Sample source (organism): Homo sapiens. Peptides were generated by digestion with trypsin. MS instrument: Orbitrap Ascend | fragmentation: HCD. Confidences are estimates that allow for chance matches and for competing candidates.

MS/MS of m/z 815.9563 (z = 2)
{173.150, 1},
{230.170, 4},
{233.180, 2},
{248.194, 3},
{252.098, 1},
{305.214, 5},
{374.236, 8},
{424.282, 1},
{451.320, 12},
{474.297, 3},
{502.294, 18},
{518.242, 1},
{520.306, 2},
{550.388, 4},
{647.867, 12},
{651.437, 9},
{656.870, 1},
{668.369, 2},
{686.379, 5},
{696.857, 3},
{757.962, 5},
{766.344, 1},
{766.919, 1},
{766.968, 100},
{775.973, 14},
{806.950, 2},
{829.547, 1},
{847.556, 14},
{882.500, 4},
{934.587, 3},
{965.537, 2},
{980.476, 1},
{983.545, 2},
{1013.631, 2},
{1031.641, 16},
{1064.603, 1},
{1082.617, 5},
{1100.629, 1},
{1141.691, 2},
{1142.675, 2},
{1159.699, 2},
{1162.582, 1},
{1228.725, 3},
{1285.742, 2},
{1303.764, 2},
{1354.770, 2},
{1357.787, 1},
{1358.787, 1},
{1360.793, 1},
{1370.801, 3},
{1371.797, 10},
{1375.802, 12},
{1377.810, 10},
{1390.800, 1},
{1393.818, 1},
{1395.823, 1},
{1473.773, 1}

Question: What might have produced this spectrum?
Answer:
1. [TMTpro]-S[Phospho]QPSPVTVK[TMTpro] 99%

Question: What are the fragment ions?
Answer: y1 = 451.320 | y2 = 550.388 | y3 = 651.437 | y5 = 847.556 | y5^2+ = 424.282 | y6 = 934.587 | y7 = 1031.641 | y8 = 1159.699 | b6 = 980.476 | y5-18 = 829.547 | y7-18 = 1013.631 | y8-18 = 1141.691 | y8-17 = 1142.675 | b2-98 = 502.294 | b4-98 = 686.379 | b4-18 = 766.344 | b6-98 = 882.500 | b7-98 = 983.545 | b8-98 = 1082.617 | b8-18 = 1162.582 | parent-98^2+ = 766.968 | parent-18^2+ = 806.950 | whole tag = 305.214